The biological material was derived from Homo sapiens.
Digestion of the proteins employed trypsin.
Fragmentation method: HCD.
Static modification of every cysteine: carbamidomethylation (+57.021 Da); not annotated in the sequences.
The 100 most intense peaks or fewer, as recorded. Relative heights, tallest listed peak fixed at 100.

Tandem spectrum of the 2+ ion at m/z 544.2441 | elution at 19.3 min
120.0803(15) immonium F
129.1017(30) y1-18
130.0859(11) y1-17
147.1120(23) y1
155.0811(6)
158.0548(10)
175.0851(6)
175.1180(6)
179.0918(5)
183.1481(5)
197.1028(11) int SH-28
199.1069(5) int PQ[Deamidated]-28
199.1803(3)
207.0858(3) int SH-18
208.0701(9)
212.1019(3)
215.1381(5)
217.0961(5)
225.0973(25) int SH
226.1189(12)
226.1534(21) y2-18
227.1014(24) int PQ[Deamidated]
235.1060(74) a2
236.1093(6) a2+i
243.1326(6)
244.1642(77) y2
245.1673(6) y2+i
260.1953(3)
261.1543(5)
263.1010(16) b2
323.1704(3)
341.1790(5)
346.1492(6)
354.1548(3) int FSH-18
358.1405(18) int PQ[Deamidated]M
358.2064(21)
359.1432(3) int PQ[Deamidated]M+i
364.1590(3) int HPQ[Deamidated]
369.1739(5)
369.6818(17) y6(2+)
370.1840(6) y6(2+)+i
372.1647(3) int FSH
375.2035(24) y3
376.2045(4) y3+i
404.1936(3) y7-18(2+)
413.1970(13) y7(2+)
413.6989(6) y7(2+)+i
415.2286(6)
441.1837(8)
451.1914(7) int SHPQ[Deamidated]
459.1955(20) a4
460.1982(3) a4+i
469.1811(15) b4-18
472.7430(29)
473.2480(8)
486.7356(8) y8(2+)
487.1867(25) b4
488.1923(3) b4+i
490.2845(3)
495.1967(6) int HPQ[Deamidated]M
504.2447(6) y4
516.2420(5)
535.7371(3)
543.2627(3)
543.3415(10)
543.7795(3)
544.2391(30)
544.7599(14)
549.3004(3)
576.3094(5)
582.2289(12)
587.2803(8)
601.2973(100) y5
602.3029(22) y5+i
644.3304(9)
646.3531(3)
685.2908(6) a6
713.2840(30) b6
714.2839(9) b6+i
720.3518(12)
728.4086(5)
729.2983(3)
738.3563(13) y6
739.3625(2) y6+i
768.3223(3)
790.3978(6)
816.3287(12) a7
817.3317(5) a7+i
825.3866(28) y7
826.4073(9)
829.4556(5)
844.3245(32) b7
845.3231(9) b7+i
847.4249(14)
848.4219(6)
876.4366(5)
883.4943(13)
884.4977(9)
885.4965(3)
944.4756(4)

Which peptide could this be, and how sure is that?
- DFSHPQ[Deamidated]MPK (firm, 99%)